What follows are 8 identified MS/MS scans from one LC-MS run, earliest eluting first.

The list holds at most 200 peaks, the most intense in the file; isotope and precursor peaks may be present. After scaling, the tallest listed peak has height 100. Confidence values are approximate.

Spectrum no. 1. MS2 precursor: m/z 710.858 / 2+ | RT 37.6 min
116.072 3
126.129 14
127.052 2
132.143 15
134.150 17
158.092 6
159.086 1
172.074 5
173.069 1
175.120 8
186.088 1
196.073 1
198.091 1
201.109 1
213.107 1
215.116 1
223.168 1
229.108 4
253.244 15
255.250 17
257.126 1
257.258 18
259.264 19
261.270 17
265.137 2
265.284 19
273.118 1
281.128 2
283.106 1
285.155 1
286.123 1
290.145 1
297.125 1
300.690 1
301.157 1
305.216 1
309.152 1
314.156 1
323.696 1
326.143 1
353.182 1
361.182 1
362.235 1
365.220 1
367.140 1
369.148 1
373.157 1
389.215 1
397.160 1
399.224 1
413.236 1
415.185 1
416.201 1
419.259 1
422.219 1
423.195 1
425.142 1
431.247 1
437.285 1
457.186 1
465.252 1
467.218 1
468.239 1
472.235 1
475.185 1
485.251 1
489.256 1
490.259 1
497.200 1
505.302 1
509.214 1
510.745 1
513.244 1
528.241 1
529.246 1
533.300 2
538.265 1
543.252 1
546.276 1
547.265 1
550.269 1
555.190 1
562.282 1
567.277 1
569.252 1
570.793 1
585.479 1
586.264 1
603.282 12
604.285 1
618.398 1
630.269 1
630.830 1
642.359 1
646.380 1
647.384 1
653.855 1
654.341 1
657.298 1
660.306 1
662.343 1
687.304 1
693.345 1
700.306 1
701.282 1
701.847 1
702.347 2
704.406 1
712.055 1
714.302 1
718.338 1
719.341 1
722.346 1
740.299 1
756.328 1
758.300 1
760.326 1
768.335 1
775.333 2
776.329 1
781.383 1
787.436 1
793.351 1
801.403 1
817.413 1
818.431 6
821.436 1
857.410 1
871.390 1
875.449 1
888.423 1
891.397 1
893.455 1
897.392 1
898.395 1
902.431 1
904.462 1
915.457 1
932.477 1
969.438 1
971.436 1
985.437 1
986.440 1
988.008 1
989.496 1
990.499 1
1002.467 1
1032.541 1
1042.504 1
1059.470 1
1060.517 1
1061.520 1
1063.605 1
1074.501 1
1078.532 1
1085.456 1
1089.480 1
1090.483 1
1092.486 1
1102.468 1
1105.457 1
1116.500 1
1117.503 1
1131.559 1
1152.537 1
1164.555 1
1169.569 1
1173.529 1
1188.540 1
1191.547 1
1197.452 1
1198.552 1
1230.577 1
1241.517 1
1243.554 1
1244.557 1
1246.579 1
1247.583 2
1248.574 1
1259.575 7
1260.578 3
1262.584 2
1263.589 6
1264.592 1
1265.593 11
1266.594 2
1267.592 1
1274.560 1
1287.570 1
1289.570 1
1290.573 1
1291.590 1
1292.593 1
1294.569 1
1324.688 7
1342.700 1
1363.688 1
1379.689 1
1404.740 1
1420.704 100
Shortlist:
1. (tmtpro)-GGNIGDGGGAADR (high)
Calculated mass: 1419.7027 Da | Cleavages seen: 11 of 12 | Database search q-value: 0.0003 | Observed mass: 1419.701 Da
Labelled peaks: 175.120 (y1 +R), 290.145 (y2 +D), 361.182 (y3 +A), 603.282 (y7), 775.333 (y9 +GD), 888.423 (y10 +I), 1002.467 (y11 +N), 1059.470 (y12 +G), 362.235 (b1 +(tmtpro)-G), 419.259 (b2 +G), 533.300 (b3 +N), 646.380 (b4 +I), 818.431 (b6 +GD), 875.449 (b7 +G), 932.477 (b8 +G), 989.496 (b9 +G), 1131.559 (b11 +AA), 158.092 (y1-NH3), 273.118 (y2-NH3), 586.264 (y7-NH3), 700.306 (y8-H2O), 701.282 (y8-NH3), 758.300 (y9-NH3), 871.390 (y10-NH3), 985.437 (y11-NH3), 801.403 (b6-NH3), 915.457 (b8-NH3), 505.302 (a3), 701.847 (precursor-H2O 2+), 702.347 (precursor-NH3 2+), 1420.704 (precursor), 305.216 (whole tag), 126.129 (tag reporter), 132.143 (tag reporter), 134.150 (tag reporter), 604.285 (y7 iso1), 647.384 (b4 iso1), 986.440 (y11-NH3 iso1), 990.499 (b9 iso1)

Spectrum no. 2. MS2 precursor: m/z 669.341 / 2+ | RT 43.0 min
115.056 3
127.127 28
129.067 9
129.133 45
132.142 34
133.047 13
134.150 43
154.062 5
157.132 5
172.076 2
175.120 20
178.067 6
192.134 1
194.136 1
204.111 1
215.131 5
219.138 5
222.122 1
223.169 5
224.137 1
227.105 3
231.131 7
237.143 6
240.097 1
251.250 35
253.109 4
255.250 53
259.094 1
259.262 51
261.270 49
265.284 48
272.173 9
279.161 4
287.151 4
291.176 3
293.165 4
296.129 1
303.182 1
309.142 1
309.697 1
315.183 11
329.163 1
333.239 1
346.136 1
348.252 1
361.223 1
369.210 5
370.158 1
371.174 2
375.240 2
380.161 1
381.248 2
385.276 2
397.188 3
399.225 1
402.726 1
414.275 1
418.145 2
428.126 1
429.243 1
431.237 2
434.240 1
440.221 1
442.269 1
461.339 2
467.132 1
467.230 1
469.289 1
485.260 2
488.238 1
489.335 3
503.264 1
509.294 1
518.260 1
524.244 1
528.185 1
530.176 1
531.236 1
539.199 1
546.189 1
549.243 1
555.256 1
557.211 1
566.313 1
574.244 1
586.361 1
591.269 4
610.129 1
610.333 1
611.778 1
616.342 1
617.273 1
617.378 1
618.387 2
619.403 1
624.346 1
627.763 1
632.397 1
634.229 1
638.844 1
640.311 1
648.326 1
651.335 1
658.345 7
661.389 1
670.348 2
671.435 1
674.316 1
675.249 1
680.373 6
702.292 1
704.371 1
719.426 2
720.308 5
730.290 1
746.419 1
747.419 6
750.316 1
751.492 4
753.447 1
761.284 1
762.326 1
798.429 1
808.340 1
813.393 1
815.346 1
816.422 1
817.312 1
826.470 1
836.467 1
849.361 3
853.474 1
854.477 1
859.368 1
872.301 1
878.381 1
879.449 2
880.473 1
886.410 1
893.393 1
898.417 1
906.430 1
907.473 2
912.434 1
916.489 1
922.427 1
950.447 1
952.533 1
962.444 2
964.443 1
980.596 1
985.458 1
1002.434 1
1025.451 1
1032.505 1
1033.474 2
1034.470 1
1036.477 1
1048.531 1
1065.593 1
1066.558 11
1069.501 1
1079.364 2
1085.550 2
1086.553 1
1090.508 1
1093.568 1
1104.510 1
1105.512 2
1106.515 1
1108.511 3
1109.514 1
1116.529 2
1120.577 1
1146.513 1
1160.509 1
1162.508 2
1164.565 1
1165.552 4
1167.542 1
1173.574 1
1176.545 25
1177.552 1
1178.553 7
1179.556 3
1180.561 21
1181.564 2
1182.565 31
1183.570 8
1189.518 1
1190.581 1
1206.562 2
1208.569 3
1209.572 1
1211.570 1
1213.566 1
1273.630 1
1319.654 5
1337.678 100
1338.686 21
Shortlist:
1. (tmtpro)-ALEEC(cam)QQR (high)
Calculated mass: 1336.6730 Da | Cleavages seen: 7 of 7 | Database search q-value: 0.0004 | Observed mass: 1336.667 Da
Labelled peaks: 175.120 (y1 +R), 303.182 (y2 +Q), 431.237 (y3 +Q), 591.269 (y4 +C(cam)), 720.308 (y5 +E), 849.361 (y6 +E), 962.444 (y7 +L), 489.335 (b2 +(tmtpro)-AL), 618.387 (b3 +E), 747.419 (b4 +E), 907.473 (b5 +C(cam)), 574.244 (y4-NH3), 702.292 (y5-H2O), 348.252 (a1), 461.339 (a2), 719.426 (a4), 1337.678 (precursor), 127.127 (tag reporter), 129.133 (tag reporter), 132.142 (tag reporter), 134.150 (tag reporter), 1338.686 (precursor iso1)

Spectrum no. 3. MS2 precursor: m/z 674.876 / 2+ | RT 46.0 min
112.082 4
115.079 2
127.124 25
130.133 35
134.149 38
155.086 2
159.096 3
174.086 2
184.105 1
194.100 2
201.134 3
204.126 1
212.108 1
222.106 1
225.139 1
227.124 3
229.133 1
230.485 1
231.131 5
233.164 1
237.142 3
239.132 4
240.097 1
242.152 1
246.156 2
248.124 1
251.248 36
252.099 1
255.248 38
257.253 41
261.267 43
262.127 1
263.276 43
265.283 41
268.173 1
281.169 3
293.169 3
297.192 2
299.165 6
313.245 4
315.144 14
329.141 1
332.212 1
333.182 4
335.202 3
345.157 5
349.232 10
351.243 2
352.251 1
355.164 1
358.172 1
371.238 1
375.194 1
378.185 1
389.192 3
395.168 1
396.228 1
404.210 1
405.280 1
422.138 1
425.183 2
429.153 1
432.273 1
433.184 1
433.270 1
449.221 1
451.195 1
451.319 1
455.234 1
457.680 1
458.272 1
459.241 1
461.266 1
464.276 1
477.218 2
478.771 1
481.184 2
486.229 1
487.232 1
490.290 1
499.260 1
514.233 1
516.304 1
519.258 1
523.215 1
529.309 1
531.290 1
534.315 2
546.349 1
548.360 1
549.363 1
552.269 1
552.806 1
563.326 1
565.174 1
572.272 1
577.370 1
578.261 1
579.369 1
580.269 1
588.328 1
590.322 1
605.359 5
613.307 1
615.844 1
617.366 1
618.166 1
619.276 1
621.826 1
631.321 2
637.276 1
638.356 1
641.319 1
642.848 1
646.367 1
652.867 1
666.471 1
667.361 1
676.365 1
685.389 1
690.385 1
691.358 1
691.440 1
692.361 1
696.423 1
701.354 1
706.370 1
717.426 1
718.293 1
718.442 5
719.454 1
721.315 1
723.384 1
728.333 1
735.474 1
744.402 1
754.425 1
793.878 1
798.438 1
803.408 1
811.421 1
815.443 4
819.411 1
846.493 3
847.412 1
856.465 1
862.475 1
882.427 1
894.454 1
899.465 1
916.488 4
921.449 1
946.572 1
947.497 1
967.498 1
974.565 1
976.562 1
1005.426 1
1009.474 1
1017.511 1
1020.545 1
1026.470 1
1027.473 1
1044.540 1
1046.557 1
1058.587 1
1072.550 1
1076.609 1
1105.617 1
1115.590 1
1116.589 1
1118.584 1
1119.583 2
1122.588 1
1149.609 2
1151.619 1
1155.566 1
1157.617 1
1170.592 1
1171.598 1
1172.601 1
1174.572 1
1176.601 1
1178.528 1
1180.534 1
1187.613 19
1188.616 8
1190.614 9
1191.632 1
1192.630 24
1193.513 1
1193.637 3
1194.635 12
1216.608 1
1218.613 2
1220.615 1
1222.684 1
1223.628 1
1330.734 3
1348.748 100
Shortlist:
1. (tmtpro)-QTALQQEAR (high)
Calculated mass: 1347.7431 Da | Cleavages seen: 7 of 8 | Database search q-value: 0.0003 | Protein: Neuronal pentraxin receptor isoform X2 (Nptxr, A0A9J7FHX9) | Observed mass: 1347.737 Da
Labelled peaks: 246.156 (y2 +AR), 375.194 (y3 +E), 631.321 (y5 +QQ), 744.402 (y6 +L), 815.443 (y7 +A), 916.488 (y8 +T), 433.270 (b1 +(tmtpro)-Q), 534.315 (b2 +T), 605.359 (b3 +A), 718.442 (b4 +L), 846.493 (b5 +Q), 974.565 (b6 +Q), 229.133 (y2-NH3), 358.172 (y3-NH3), 486.229 (y4-NH3), 613.307 (y5-H2O), 899.465 (y8-NH3), 516.304 (b2-H2O), 588.328 (b3-NH3), 1157.617 (b8-NH3), 405.280 (a1), 577.370 (a3), 946.572 (a6), 1348.748 (precursor), 127.124 (tag reporter), 130.133 (tag reporter), 134.149 (tag reporter), 487.232 (y4-NH3 iso1)

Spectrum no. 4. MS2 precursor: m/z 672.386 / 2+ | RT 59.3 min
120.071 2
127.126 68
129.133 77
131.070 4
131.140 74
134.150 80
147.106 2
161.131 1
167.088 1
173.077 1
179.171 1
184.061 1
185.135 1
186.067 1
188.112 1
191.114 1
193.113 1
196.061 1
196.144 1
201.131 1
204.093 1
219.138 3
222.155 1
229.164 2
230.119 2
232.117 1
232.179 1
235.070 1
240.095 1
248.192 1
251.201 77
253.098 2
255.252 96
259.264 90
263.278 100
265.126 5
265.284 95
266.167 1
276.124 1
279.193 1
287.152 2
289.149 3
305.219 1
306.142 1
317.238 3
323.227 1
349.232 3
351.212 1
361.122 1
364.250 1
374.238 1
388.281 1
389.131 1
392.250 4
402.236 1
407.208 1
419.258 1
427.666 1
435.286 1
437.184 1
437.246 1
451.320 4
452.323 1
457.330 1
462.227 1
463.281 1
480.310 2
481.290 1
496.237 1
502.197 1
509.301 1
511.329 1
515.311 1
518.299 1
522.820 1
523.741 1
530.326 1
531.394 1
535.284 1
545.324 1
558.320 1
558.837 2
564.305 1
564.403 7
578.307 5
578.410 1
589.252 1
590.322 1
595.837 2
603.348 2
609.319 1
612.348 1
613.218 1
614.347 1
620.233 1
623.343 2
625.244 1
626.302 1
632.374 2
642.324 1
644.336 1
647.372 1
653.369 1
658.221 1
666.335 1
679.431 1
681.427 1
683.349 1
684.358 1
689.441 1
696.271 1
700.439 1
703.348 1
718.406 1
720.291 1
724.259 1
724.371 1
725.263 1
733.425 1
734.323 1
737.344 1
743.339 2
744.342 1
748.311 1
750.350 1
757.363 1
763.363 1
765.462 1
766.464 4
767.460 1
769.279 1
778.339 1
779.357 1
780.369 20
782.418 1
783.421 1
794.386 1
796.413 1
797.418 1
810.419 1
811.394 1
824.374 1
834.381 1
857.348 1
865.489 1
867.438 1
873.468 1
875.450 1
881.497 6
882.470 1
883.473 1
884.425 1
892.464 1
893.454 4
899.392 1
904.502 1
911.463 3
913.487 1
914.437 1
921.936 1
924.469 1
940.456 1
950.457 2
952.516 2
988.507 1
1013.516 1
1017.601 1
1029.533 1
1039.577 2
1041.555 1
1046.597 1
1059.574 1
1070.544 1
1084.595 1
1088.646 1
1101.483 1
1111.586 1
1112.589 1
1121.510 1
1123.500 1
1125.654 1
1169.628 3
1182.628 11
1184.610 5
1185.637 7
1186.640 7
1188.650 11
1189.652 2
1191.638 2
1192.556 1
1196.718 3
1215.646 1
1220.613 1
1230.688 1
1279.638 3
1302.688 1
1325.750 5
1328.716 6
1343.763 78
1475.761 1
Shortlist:
1. (tmtpro)-SADSDIK(tmtpro) (high)
Calculated mass: 1342.7589 Da | Cleavages seen: 6 of 6 | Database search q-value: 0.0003 | Observed mass: 1342.757 Da
Labelled peaks: 451.320 (y1 +K(tmtpro)), 564.403 (y2 +I), 679.431 (y3 +D), 766.464 (y4 +S), 881.497 (y5 +D), 392.250 (b1 +(tmtpro)-S), 463.281 (b2 +A), 578.307 (b3 +D), 780.369 (b5 +SD), 893.454 (b6 +I), 875.450 (b6-H2O), 364.250 (a1), 435.286 (a2), 1343.763 (precursor), 127.126 (tag reporter), 129.133 (tag reporter), 131.140 (tag reporter), 134.150 (tag reporter), 452.323 (y1 iso1)

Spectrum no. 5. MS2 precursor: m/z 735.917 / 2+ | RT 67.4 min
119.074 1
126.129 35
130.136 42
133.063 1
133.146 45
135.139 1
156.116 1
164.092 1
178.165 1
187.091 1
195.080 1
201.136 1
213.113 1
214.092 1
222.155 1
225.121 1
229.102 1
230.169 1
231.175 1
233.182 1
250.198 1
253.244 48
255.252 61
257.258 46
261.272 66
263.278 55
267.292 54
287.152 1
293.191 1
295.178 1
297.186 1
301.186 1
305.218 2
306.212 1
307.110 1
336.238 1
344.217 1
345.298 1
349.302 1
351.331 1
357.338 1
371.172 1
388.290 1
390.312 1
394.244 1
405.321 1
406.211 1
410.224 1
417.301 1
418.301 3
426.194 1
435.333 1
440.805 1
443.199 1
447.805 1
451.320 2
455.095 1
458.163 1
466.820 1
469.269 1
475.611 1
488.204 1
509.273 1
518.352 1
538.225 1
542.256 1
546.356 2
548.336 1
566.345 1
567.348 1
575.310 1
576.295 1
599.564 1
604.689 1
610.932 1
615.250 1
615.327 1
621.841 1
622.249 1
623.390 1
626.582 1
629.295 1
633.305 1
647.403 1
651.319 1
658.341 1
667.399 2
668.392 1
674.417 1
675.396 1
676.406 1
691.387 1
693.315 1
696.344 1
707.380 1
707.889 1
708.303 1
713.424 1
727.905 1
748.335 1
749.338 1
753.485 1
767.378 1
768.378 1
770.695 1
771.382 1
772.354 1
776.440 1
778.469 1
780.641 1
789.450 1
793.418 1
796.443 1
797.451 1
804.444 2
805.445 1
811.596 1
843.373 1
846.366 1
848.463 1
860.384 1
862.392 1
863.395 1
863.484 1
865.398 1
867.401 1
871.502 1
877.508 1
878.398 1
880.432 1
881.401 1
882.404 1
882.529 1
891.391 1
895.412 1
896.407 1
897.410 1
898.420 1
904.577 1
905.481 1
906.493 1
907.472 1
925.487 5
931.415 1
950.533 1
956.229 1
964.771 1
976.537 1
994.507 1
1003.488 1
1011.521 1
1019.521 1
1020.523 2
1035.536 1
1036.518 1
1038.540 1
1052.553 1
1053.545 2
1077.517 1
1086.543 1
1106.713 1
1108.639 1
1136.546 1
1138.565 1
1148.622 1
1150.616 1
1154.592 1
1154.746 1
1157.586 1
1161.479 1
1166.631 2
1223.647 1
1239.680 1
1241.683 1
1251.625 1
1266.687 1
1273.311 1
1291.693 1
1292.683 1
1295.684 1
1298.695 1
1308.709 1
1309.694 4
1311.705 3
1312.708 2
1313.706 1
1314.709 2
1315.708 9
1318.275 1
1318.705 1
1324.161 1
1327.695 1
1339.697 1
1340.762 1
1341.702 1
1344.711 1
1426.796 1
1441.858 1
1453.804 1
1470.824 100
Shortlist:
1. (tmtpro)-LQEETDK(tmtpro) (high)
Calculated mass: 1469.8223 Da | Cleavages seen: 6 of 6 | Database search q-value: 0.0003 | Observed mass: 1469.819 Da
Labelled peaks: 451.320 (y1 +K(tmtpro)), 566.345 (y2 +D), 667.399 (y3 +T), 796.443 (y4 +E), 925.487 (y5 +E), 1053.545 (y6 +Q), 418.301 (b1 +(tmtpro)-L), 546.356 (b2 +Q), 675.396 (b3 +E), 804.444 (b4 +E), 905.481 (b5 +T), 1020.523 (b6 +D), 548.336 (y2-H2O), 907.472 (y5-H2O), 1035.536 (y6-H2O), 1036.518 (y6-NH3), 1003.488 (b6-NH3), 390.312 (a1), 647.403 (a3), 305.218 (whole tag), 126.129 (tag reporter), 130.136 (tag reporter), 133.146 (tag reporter), 567.348 (y2 iso1), 797.451 (y4 iso1), 805.445 (b4 iso1)

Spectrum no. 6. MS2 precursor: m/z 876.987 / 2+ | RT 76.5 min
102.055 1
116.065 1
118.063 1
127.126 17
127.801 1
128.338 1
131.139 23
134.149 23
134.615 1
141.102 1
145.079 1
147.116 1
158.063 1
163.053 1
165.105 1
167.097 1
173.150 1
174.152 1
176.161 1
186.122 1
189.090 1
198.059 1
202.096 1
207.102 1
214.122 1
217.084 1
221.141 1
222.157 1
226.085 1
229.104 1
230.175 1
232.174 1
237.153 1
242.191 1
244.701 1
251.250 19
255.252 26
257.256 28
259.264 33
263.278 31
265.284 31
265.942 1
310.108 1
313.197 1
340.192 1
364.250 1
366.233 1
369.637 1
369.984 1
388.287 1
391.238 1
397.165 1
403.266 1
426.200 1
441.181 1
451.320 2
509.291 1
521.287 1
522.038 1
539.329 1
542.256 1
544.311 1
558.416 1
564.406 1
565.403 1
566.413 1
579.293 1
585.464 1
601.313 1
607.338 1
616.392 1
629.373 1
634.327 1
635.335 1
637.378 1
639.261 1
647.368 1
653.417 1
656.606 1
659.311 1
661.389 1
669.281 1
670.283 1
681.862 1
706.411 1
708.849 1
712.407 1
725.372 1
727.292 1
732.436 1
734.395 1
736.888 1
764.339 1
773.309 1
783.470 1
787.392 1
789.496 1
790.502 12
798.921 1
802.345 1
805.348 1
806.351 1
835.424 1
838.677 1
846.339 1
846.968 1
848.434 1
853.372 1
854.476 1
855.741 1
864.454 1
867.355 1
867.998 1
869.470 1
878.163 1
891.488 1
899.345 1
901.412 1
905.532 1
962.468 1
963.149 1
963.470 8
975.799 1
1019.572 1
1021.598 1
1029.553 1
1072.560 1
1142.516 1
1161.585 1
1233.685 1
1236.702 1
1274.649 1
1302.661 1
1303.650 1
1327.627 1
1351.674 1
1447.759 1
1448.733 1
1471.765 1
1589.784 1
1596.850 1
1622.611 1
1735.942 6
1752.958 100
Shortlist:
1. (tmtpro)-SENVNDPELK(tmtpro) (high)
Calculated mass: 1751.9551 Da | Cleavages seen: 7 of 9 | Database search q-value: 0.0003 | Observed mass: 1751.959 Da
Labelled peaks: 451.320 (y1 +K(tmtpro)), 564.406 (y2 +L), 790.502 (y4 +PE), 905.532 (y5 +D), 1019.572 (y6 +N), 521.287 (b2 +(tmtpro)-SE), 635.335 (b3 +N), 734.395 (b4 +V), 848.434 (b5 +N), 963.470 (b6 +D), 1302.661 (b9 +PEL), 364.250 (a1), 607.338 (a3), 1274.649 (a9), 1752.958 (precursor), 102.055 (immonium E), 127.126 (tag reporter), 131.139 (tag reporter), 134.149 (tag reporter)

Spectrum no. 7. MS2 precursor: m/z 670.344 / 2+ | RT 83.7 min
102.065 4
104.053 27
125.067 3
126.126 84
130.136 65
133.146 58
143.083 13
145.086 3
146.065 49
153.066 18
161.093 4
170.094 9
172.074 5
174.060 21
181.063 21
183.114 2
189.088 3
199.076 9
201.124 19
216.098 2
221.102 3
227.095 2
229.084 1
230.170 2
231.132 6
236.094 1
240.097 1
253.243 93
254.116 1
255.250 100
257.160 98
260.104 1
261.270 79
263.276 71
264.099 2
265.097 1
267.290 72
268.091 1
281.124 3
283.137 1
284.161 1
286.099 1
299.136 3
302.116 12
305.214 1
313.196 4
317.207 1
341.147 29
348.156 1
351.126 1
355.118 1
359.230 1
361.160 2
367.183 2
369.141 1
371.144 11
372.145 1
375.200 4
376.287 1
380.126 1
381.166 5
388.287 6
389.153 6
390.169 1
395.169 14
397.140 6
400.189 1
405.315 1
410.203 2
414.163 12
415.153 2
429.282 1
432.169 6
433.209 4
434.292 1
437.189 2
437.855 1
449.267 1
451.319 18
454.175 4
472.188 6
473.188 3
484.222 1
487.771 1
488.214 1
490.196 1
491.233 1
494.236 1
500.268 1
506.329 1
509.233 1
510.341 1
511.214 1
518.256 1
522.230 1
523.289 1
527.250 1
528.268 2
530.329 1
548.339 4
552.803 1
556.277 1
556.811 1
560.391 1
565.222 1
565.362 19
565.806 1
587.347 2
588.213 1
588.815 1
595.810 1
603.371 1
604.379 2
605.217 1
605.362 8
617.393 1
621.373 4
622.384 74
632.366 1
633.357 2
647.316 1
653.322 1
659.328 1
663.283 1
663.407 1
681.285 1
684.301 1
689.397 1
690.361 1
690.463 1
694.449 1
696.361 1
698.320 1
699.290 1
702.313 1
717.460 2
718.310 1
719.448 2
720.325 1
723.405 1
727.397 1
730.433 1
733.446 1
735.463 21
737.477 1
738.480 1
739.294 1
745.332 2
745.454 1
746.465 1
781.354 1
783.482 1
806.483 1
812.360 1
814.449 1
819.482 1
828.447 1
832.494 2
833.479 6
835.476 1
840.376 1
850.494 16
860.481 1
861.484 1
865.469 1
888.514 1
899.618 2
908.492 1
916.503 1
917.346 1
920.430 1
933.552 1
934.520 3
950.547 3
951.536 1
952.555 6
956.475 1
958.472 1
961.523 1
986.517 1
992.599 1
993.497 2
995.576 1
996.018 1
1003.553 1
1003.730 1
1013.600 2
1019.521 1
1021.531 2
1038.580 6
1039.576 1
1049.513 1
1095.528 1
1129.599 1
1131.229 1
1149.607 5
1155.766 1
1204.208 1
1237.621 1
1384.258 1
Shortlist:
1. (ac)-MQSTDLGNK(tmtpro) (very high)
Calculated mass: 1338.6774 Da | Cleavages seen: 8 of 8 | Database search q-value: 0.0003 | Observed mass: 1338.673 Da
Labelled peaks: 451.319 (y1 +K(tmtpro)), 565.362 (y2 +N), 622.384 (y3 +G), 735.463 (y4 +L), 850.494 (y5 +D), 951.536 (y6 +T), 1038.580 (y7 +S), 174.060 (b1 +(ac)-M), 302.116 (b2 +Q), 389.153 (b3 +S), 490.196 (b4 +T), 605.217 (b5 +D), 718.310 (b6 +L), 434.292 (y1-NH3), 548.339 (y2-NH3), 605.362 (y3-NH3), 717.460 (y4-H2O), 832.494 (y5-H2O), 833.479 (y5-NH3), 934.520 (y6-NH3), 1021.531 (y7-NH3), 1149.607 (y8-NH3), 371.144 (b3-H2O), 472.188 (b4-H2O), 146.065 (a1), 361.160 (a3), 432.169 (int. QSTD), 104.053 (immonium M), 305.214 (whole tag), 126.126 (tag reporter), 130.136 (tag reporter), 133.146 (tag reporter), 372.145 (b3-H2O iso1), 473.188 (b4-H2O iso1), 1039.576 (y7 iso1)

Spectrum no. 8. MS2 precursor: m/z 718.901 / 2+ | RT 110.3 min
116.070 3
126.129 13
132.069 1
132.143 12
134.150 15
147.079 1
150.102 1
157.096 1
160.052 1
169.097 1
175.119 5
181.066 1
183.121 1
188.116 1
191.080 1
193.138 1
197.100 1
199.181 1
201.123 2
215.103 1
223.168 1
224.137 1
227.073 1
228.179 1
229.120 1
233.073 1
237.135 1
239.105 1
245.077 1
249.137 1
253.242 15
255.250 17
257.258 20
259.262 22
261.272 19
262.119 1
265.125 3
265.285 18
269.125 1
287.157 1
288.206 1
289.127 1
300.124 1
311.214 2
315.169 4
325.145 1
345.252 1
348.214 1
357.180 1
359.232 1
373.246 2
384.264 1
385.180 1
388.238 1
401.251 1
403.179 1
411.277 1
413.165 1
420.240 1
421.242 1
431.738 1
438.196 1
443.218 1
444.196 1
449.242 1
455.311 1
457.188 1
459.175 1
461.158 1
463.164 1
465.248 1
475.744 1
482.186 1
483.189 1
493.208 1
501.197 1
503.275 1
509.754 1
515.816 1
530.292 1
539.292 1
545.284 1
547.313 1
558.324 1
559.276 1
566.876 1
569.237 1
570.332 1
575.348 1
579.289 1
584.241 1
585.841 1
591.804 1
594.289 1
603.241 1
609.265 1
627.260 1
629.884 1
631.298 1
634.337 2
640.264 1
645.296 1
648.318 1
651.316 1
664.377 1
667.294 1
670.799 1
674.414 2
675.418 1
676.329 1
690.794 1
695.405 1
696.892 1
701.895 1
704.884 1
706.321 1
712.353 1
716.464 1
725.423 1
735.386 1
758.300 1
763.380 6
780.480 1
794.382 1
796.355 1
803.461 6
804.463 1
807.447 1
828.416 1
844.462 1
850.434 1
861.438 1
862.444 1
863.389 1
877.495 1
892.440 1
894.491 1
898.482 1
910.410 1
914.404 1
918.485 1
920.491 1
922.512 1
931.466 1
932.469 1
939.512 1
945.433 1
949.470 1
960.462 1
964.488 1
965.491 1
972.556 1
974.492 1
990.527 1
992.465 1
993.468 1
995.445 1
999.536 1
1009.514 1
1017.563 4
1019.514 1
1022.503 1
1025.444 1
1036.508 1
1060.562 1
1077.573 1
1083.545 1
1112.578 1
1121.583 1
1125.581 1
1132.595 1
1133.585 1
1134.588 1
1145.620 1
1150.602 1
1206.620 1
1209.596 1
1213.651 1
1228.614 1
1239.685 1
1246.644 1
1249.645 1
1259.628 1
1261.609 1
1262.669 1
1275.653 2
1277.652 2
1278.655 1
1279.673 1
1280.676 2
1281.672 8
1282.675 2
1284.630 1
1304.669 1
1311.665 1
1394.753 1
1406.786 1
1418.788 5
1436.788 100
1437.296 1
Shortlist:
1. (tmtpro)-DVDEVSSLIR (high)
Calculated mass: 1435.7843 Da | Cleavages seen: 9 of 9 | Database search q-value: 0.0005 | Observed mass: 1435.787 Da
Labelled peaks: 175.119 (y1 +R), 288.206 (y2 +I), 575.348 (y5 +SSL), 674.414 (y6 +V), 803.461 (y7 +E), 918.485 (y8 +D), 1017.563 (y9 +V), 420.240 (b1 +(tmtpro)-D), 634.337 (b3 +VD), 763.380 (b4 +E), 862.444 (b5 +V), 949.470 (b6 +S), 1036.508 (b7 +S), 1262.669 (b9 +LI), 384.264 (y3-NH3), 558.324 (y5-NH3), 999.536 (y9-H2O), 931.466 (b6-H2O), 735.386 (a4), 1436.788 (precursor), 126.129 (tag reporter), 132.143 (tag reporter), 134.150 (tag reporter), 421.242 (b1 iso1), 675.418 (y6 iso1), 804.463 (y7 iso1), 932.469 (b6-H2O iso1)

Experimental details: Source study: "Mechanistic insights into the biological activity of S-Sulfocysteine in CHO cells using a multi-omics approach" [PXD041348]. organism=Cricetulus griseus. Sample conditions: run type: fraction series; strain: CHO-K1 GS; material: cells; extract: tryptic peptides, high pH reversed-phase fraction; fraction: fraction 1. The digesting enzyme was trypsin. The spectra were recorded on timsTOF Pro.